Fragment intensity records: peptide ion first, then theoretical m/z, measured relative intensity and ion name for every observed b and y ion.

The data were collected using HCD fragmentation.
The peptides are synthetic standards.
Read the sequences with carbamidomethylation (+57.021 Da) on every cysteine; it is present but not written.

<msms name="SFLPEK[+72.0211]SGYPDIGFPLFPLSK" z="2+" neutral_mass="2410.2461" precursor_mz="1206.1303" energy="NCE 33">
<mz>147.113 234.145 235.108 347.229 348.192 444.282 445.245 574.287 591.350 704.434 747.406 774.403 801.487 819.432 861.435 918.457 948.555 1005.577 1032.538 1081.520 1118.661 1162.614 1233.688 1330.741 1493.804 1550.825 1637.857 1837.974</mz>
<intensity>2.5 24.3 28.0 5.1 4.3 100.0 5.0 1.9 24.0 2.5 1.0 4.0 69.2 1.9 1.8 1.1 7.9 19.2 2.3 4.3 11.3 1.0 2.6 51.3 4.3 8.2 9.6 1.6</intensity>
<annotation>"y1" "y2" "b2" "y3" "b3" "y4" "b4" "b5" "y5" "y6" "y13(2+)" "b6" "y7" "y15(2+)" "b7" "b8" "y8" "y9" "y18(2+)" "b9" "y10" "y20(2+)" "y11" "y12" "y13" "y14" "y15" "y16"</annotation>
</msms>

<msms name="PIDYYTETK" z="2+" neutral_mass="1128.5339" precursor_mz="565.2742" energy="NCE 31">
<mz>147.113 211.144 248.160 321.161 326.171 377.203 460.206 478.251 489.234 516.748 641.314 652.298 753.345 804.377 882.388 919.404 983.436 1032.488</mz>
<intensity>24.6 32.5 40.1 1.5 32.3 8.9 1.1 25.5 7.0 0.5 21.6 4.7 2.4 24.0 1.2 100.0 0.4 38.7</intensity>
<annotation>"y1" "b2" "y2" "y5(2+)" "b3" "y3" "y7(2+)" "y4" "b4" "y8(2+)" "y5" "b5" "b6" "y6" "b7" "y7" "b8" "y8"</annotation>
</msms>

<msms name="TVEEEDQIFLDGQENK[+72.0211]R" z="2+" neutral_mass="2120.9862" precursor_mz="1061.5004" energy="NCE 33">
<mz>175.119 201.123 330.166 375.235 459.209 489.278 588.251 618.321 703.278 746.379 803.401 831.337 918.428 944.421 1031.512 1178.580 1291.664 1419.723 1534.750 1663.792</mz>
<intensity>14.8 24.9 12.1 7.3 6.6 14.9 4.8 11.9 3.8 4.0 86.0 4.8 50.9 3.9 46.8 100.0 31.6 12.3 9.0 4.8</intensity>
<annotation>"y1" "b2" "b3" "y2" "b4" "y3" "b5" "y4" "b6" "y5" "y6" "b7" "y7" "b8" "y8" "y9" "y10" "y11" "y12" "y13"</annotation>
</msms>

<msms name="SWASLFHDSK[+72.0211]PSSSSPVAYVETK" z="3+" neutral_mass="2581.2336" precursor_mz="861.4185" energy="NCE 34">
<mz>147.113 248.160 274.119 377.203 476.271 639.335 710.372 906.493 944.426 993.525 1031.458 1080.557 1167.589 1231.574 1328.627 1351.674 1638.822</mz>
<intensity>100.0 21.5 93.6 17.5 19.1 30.9 45.1 80.5 13.0 20.4 24.9 16.3 24.8 52.0 16.9 37.7 16.2</intensity>
<annotation>"y1" "y2" "b2" "y3" "y4" "y5" "y6" "y8" "b8" "y9" "b9" "y10" "y11" "b10" "b11" "y13" "y15"</annotation>
</msms>

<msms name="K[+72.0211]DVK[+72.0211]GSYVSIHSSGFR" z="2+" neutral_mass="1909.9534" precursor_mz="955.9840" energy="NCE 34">
<mz>175.119 316.150 322.187 379.209 415.219 466.241 553.273 615.335 648.820 690.332 748.878 798.412 803.416 855.926 890.448 922.452 989.516 1152.580 1239.612 1296.633 1496.749 1595.818 1710.845</mz>
<intensity>13.1 43.8 2.6 3.4 44.7 8.9 19.8 7.4 1.9 32.2 6.0 2.5 10.0 1.9 43.3 2.2 23.2 17.4 21.1 100.0 34.5 7.8 5.2</intensity>
<annotation>"y1" "b2" "y2" "y3" "b3" "y4" "y5" "b4" "y12(2+)" "y6" "y13(2+)" "y14(2+)" "y7" "y15(2+)" "y8" "b7" "y9" "y10" "y11" "y12" "y13" "y14" "y15"</annotation>
</msms>

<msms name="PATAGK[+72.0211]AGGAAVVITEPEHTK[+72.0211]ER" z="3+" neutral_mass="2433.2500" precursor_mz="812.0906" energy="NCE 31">
<mz>169.097 175.119 270.145 303.166 304.162 341.182 371.696 392.203 398.203 427.722 436.217 463.241 484.743 504.278 512.775 549.265 562.309 598.320 599.789 605.325 618.851 656.331 669.357 705.865 726.378 742.384 755.399 782.422 783.400 790.918 826.436 854.437 854.947 871.427 883.458 915.473 918.976 925.474 965.997 968.480 1019.034 1024.542 1047.545 1083.063 1097.522 1123.611 1130.576 1133.587 1169.106 1198.570 1236.695 1311.654 1337.742 1410.722 1466.785 1509.791 1563.838 1580.828 1651.865 1692.880 1708.886 1765.908 1836.945</mz>
<intensity>26.4 7.1 26.6 1.4 1.5 13.3 6.6 4.1 4.6 8.2 0.9 18.5 30.0 10.1 15.7 1.2 6.5 10.3 9.8 8.4 0.5 11.2 16.9 5.6 3.5 9.6 8.2 1.6 7.3 3.3 2.6 15.9 3.7 6.6 12.6 0.4 20.5 30.9 0.2 100.0 7.0 32.4 9.2 3.4 19.8 13.9 0.9 4.7 0.2 44.0 1.1 28.6 0.6 22.0 0.6 1.8 0.5 2.7 1.5 0.4 0.3 1.2 1.0</intensity>
<annotation>"b2" "y1" "b3" "y4(2+)" "y2" "b4" "y5(2+)" "b9(2+)" "b5" "b10(2+)" "y6(2+)" "b11(2+)" "y7(2+)" "y3" "b12(2+)" "y8(2+)" "b13(2+)" "b6" "y9(2+)" "y4" "b14(2+)" "y10(2+)" "b7" "y11(2+)" "b8" "y5" "y12(2+)" "b17(2+)" "b9" "y13(2+)" "y14(2+)" "b10" "y15(2+)" "y6" "y16(2+)" "b19(2+)" "y17(2+)" "b11" "b20(2+)" "y7" "y18(2+)" "b12" "y19(2+)" "y20(2+)" "y8" "b13" "b22(2+)" "y21(2+)" "y22(2+)" "y9" "b14" "y10" "b15" "y11" "b16" "y12" "b17" "y13" "y14" "b18" "y15" "y16" "y17"</annotation>
</msms>

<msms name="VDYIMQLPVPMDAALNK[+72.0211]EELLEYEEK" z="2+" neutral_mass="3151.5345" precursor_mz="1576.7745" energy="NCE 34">
<mz>147.113 215.103 276.155 378.166 491.250 568.261 622.291 697.304 750.349 810.388 863.433 923.472 1052.515 1181.557 1381.673 1495.716 1608.800</mz>
<intensity>7.2 10.7 13.7 100.0 34.0 22.1 24.8 20.7 27.8 18.2 16.9 22.6 15.9 15.2 11.2 11.1 11.7</intensity>
<annotation>"y1" "b2" "y2" "b3" "b4" "y4" "b5" "y5" "b6" "y6" "b7" "y7" "y8" "y9" "y10" "y11" "y12"</annotation>
</msms>

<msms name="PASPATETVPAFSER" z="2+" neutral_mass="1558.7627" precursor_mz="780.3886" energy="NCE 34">
<mz>169.097 175.119 256.129 353.182 391.194 424.219 538.262 609.299 652.828 654.309 706.352 805.420 906.468 1035.510 1136.558 1207.595 1304.648 1391.680 1462.717</mz>
<intensity>51.1 19.8 51.7 2.5 8.1 7.0 3.9 6.1 12.0 4.1 100.0 23.4 42.7 37.4 47.3 27.0 57.5 10.1 7.7</intensity>
<annotation>"b2" "y1" "b3" "b4" "y3" "b5" "y4" "y5" "y12(2+)" "b7" "y6" "y7" "y8" "y9" "y10" "y11" "y12" "y13" "y14"</annotation>
</msms>

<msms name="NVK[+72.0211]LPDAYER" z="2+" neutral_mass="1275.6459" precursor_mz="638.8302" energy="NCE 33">
<mz>175.119 214.119 304.162 375.674 414.235 432.217 467.225 527.319 532.275 538.262 653.289 750.342 863.426 1063.542 1162.610</mz>
<intensity>10.5 8.5 1.5 3.3 40.9 0.5 1.6 1.3 0.5 31.1 4.7 100.0 44.7 53.9 0.4</intensity>
<annotation>"y1" "b2" "y2" "y6(2+)" "b3" "y7(2+)" "y3" "b4" "y8(2+)" "y4" "y5" "y6" "y7" "y8" "y9"</annotation>
</msms>

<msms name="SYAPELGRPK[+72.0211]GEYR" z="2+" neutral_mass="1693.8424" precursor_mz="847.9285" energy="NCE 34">
<mz>175.119 251.103 322.140 338.182 574.315 679.341 687.362 821.415 1357.675</mz>
<intensity>70.4 70.7 12.5 100.0 30.3 35.2 33.1 41.1 90.9</intensity>
<annotation>"y1" "b2" "b3" "y2" "y9(2+)" "b12(2+)" "y11(2+)" "y6" "b12"</annotation>
</msms>

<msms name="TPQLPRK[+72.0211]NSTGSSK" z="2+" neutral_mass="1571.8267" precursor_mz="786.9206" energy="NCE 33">
<mz>147.113 199.108 234.145 321.177 327.166 378.198 440.250 537.303 670.352 1036.538</mz>
<intensity>59.4 11.5 29.7 45.3 27.8 100.0 19.6 13.1 26.4 33.3</intensity>
<annotation>"y1" "b2" "y2" "y3" "b3" "y4" "b4" "b5" "b12(2+)" "y9"</annotation>
</msms>

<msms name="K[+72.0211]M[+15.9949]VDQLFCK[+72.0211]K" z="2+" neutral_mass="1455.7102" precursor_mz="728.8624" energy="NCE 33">
<mz>147.113 347.229 348.159 447.227 562.254 690.313</mz>
<intensity>61.1 94.6 100.0 33.9 16.2 12.2</intensity>
<annotation>"y1" "y2" "b2" "b3" "b4" "b5"</annotation>
</msms>

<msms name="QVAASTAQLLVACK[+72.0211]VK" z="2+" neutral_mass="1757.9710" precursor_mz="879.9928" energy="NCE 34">
<mz>147.113 228.134 246.181 299.171 370.208 446.297 457.241 776.433</mz>
<intensity>38.5 100.0 24.0 87.2 30.3 68.6 13.2 17.5</intensity>
<annotation>"y1" "b2" "y2" "b3" "b4" "y3" "b5" "y6"</annotation>
</msms>